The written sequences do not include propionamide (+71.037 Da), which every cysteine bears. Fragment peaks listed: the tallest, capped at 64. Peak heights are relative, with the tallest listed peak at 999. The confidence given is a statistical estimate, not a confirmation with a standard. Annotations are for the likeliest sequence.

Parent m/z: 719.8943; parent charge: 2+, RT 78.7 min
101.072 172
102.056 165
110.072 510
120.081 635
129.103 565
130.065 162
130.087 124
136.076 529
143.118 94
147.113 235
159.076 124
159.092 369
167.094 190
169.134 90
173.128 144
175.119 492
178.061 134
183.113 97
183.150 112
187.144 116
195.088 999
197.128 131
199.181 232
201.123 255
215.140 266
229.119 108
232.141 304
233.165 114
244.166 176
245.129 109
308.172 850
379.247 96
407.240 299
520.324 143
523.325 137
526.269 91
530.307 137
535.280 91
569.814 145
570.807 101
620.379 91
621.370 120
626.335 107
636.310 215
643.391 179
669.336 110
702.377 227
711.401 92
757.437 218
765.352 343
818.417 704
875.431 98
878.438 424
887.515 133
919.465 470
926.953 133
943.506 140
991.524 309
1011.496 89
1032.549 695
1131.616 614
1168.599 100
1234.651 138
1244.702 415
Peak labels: 175.119 y_1 +R, 232.141 y_2 +G, 818.417 y_8, 919.465 y_9 +T, 1032.549 y_10 +L, 1131.616 y_11 +V, 1244.702 y_12 +L, 195.088 b_2 +GH, 308.172 b_3 +L, 407.240 b_4 +V, 520.324 b_5 +L, 621.370 b_6 +T, 167.094 a_2, 379.247 a_4, 187.144 internal-LT-CO, 197.128 internal-LT-H2O, 215.140 internal-LT, 245.129 internal-PF, 110.072 Imm-H, 120.081 Imm-F
Assignment: GHLVLTPFGIGDGR
Assignment confidence: 99%
Modified residues: none; Chemical formula: C65H103N19O18; Error: +0.8 ppm; Bonds covered: 7 of 13; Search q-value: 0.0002; Protein's organism: Homo sapiens

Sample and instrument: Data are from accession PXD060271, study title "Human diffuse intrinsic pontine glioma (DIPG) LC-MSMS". This one is from Homo sapiens. The protease here was trypsin. Acquired on Q Exactive HF with HCD.